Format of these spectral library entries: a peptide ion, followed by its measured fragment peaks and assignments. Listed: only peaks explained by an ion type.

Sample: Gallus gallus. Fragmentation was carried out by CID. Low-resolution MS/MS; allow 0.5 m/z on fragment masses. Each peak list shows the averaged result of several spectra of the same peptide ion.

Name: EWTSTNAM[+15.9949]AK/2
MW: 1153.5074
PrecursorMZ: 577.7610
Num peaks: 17
218.20 16 y2+
298.10 18 b2-H2O+
316.10 16 b2+
365.20 30 y3+
399.20 38 b3-H2O+
400.20 7 b3-H2O+ iso1
420.20 56 y8++
436.20 32 y4+
568.60 100 p-H2O++
651.30 60 y6+
652.40 15 y6+ iso1
702.20 12 b6-NH3+
738.40 81 y7+
739.40 22 y7+ iso1
772.30 31 b7-H2O+
839.40 59 y8+
840.40 20 y8+ iso1
Confidence: 99%